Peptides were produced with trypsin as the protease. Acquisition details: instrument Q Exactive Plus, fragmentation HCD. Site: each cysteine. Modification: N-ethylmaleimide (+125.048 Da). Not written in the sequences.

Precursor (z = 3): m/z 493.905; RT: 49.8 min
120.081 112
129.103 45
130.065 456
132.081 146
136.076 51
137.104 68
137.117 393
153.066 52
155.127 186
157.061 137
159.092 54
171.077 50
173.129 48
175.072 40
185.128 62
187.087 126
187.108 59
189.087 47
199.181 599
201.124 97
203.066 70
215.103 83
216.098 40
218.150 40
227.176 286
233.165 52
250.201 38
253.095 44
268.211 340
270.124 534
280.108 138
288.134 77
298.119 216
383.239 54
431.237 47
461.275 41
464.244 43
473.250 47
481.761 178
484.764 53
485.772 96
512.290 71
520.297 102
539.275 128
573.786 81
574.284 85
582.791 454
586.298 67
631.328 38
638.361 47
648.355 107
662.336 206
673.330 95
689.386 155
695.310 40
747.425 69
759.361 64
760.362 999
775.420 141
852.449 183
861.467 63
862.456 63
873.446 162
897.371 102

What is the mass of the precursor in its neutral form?
1478.693 Da; that is (m/z − 1.00728) times 3.

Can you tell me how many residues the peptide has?
12 residues in total.

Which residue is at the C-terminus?
The residue is lysine (K).

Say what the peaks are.
155.127 y1 +K[Label:13C(6)15N(2)], 268.211 y2 +I, 383.239 y3 +D, 520.297 y4 +H, 648.355 y5 +Q, 747.425 y6 +V, 861.467 y7 +N, 431.237 y7^2+, 481.761 y8^2+ +T, 539.275 y9^2+ +D, 582.791 y10^2+ +S, 137.117 y1-18, 250.201 y2-18, 631.328 y5-17, 473.250 y8-17^2+, 573.786 y10-18^2+, 574.284 y10-17^2+, 298.119 b2-18, 288.134 a2, 159.092 imm(W)

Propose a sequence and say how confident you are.
#1 EWSDTNVQHDIK[Label:13C(6)15N(2)]	99%

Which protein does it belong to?
Endoplasmic reticulum chaperone BiP (Hsc70-3, P29844), residues 103 to 114.

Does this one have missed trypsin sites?
There are none.

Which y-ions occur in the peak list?
y1, y2, y3, y4, y5, y6, y7, y8, y9 and y10.

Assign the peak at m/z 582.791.
m/z 582.791 corresponds to y10^2+, i.e. the last 10 residues (SDTNVQHDIK), charge 2+.